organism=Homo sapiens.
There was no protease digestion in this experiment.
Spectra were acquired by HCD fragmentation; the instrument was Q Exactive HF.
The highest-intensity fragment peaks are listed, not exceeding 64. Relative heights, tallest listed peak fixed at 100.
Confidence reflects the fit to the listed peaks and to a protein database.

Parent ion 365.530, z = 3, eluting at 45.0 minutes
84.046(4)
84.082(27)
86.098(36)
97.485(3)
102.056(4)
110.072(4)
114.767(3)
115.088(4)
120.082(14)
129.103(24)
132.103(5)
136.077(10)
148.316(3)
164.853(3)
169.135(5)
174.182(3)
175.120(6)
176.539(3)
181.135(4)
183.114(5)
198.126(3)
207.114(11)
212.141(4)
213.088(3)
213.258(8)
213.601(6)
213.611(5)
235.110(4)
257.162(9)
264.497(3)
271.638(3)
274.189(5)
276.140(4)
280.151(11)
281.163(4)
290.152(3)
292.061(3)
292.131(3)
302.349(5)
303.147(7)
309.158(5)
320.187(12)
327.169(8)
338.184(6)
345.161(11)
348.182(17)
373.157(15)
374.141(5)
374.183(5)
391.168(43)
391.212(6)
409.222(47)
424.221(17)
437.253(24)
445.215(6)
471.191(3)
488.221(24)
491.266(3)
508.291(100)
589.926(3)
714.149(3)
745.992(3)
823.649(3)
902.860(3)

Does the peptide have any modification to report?
Yes, it has oxidation on M2.

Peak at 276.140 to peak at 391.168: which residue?
The difference is 115.028, which corresponds to aspartate (D), residue mass 115.027.

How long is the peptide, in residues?
Residues: 9.

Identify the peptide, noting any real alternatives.
KM(+15.99)DPVAYRV [99%]

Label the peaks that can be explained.
274.19 y2
437.25 y3
508.29 y4
276.14 b2
391.17 b3
488.22 b4
257.16 y2-NH3
491.27 y4-NH3
212.14 b2-CH4SO
327.17 b3-CH4SO
373.16 b3-H2O
374.14 b3-NH3
424.22 b4-CH4SO
471.19 b4-NH3
391.21 internal AYR
84.08 imm. K-NH3
136.08 imm. Y

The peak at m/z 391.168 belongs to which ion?
Peak at m/z 391.168, assigned b3: the first 3 residues (KMD), charge 1+.

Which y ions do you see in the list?
y2, y3 and y4.